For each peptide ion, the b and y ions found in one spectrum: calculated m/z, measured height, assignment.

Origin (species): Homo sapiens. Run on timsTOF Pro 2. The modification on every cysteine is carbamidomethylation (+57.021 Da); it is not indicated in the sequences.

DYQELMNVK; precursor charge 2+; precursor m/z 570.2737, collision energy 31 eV
733.391:9999 <y6+>
861.450:9823 <y7+>
604.349:7821 <y5+>
491.265:4709 <y4+>
279.098:2842 <b2+>
536.199:2054 <b4+>
407.156:1930 <b3+>
360.224:1764 <y3+>
649.283:882 <b5+>
246.181:820 <y2+>
780.323:820 <b6+>
1024.513:571 <y8+>
894.366:519 <b7+>
993.435:456 <b8+>

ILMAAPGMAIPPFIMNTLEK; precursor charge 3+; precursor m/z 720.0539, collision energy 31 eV
595.318:9999 <y10++>
856.442:9018 <b9+>
500.290:4382 <b5+>
546.792:4123 <y9++>
654.364:3813 <b7+>
865.454:3093 <y16++>
1092.576:2629 <y9+>
785.405:2370 <b8+>
1189.629:2268 <y10+>
735.371:2217 <y6+>
604.330:1907 <y5+>
995.523:1340 <y8+>
829.936:1134 <y15++>
969.526:1134 <b10+>

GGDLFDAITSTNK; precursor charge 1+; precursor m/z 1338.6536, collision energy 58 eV
490.230:9999 <b5+>
449.235:8764 <y4+>
789.378:7655 <b8+>
663.367:7035 <y6+>
734.404:6420 <y7+>
977.457:4814 <b10+>
1109.584:4692 <y10+>
996.500:4443 <y9+>
550.283:4196 <y5+>
890.425:3332 <b9+>
676.294:3210 <b7+>
849.431:1235 <y8+>

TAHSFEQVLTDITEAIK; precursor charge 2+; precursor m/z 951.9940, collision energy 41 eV
397.183:9999 <b4+>
1003.567:8769 <y9+>
801.353:8422 <b7+>
890.483:7719 <y8+>
1229.580:7367 <b11+>
544.251:7192 <b5+>
789.435:6313 <y7+>
1506.805:5615 <y13+>
561.324:4912 <y5+>
900.421:4384 <b8+>
674.408:3859 <y6+>

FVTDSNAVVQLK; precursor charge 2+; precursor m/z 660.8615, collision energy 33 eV
1074.579:9999 <y10+>
664.294:5629 <b6+>
550.251:5058 <b5+>
586.392:4826 <y5+>
247.144:4597 <b2+>
388.255:4426 <y3+>
771.472:4194 <y7+>
657.429:4138 <y6+>
834.399:4023 <b8+>
973.531:3620 <y9+>
858.504:3506 <y8+>
1174.610:2988 <b11+>
1061.526:2759 <b10+>
260.197:2585 <y2+>
933.468:2413 <b9+>
463.219:2241 <b4+>
487.324:1954 <y4+>
1173.647:1437 <y11+>
735.331:862 <b7+>
348.192:575 <b3+>